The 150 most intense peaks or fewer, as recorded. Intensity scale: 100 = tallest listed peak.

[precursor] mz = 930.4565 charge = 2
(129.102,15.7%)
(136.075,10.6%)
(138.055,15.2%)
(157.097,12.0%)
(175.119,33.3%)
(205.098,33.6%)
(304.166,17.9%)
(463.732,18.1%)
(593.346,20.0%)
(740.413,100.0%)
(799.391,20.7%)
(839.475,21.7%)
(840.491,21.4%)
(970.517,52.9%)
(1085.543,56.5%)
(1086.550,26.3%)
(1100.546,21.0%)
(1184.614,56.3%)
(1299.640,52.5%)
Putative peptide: FGVEQDVDMVFASFIR
Est. probability: 0.99
Modifications: none
Theoretical neutral mass: 1858.8924 Da
Error: +3.3 ppm
Explained intensity: 82%
Cleavages seen: 10 of 15
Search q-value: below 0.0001
Organism: Mus musculus
Residues the ladder does not order: F1-G2, E4-Q5, A12-I15
Ion assignments: y1 at 175.12, y5 at 593.35, y6 at 740.41, y7 at 839.48, y8 at 970.52, y9 at 1085.54, y10 at 1184.61, y11 at 1299.64, b2 at 205.10, b3 at 304.17, int GV-CO at 129.10, int GV at 157.10, y9+i at 1086.55

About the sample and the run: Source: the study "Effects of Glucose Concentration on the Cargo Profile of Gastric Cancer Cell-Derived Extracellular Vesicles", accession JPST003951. The sample was prepared from Mus musculus. EVs isolated from conditioned media of GAN-KP cells; proteins analysed by LC-MS/MS on a Q Exactive and searched against SwissProt Mus musculus. Conditions of this sample: strain: GAN-KP gastric cancer cells; material: extracellular vesicles from conditioned medium. Protein digestion was performed with trypsin. Spectra from Q Exactive.